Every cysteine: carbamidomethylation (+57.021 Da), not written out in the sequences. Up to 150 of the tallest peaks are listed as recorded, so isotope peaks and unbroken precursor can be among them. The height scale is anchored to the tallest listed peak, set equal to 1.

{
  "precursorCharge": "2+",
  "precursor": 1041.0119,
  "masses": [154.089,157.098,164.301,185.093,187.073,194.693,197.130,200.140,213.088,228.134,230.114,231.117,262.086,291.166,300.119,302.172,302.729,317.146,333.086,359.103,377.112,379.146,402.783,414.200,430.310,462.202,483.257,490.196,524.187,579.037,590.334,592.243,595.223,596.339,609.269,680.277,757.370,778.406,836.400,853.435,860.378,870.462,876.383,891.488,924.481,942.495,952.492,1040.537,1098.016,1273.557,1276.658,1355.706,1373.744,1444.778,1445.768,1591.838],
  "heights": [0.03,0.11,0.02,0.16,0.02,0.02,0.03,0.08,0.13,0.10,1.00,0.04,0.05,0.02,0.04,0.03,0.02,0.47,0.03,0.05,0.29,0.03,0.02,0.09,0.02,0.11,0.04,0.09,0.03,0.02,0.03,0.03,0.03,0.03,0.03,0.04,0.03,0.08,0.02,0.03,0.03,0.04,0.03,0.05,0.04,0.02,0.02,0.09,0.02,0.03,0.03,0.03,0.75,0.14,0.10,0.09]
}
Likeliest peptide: CTDIFAPGTNILSTWIGSK
Probability correct: 90%
Other candidates: none in contention
PTMs: only the fixed ones; Chemical formula: C93H145N23O29S; Mass error: -9.9 ppm; Intensity explained: 39%; Organism: Verticillium dahliae; Neutral mass: 2080.009 Da; Residues whose order the peaks leave open: C1-T2, P7-I11, S13-T14, W15-I16, G17-K19
Fragment matches:
y3	291.166
y5	590.334
y7	778.406
y8	891.488
y13	1373.744
y14	1444.778
y15	1591.838
b2	262.086
b3	377.112
b4	490.196
y18-NH3 2+	952.492
b3-H2O	359.103
a4	462.202
internal LST	302.172
internal PGTNI	483.257
internal PGTNIL	596.339
y14 13C	1445.768

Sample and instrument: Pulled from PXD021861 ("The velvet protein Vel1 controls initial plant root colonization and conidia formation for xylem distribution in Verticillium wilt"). Origin (species): Verticillium dahliae JR2. Conditions of this sample: strain: JR2; material: mycelium; medium: potato dextrose medium; time: 72 h growth; extract: GFP-Trap affinity pull-down. The enzyme used for digestion was trypsin. Instrument for these spectra: Q Exactive HF. Processing: isotope clusters collapsed and converted to charge 1; other peaks left as measured.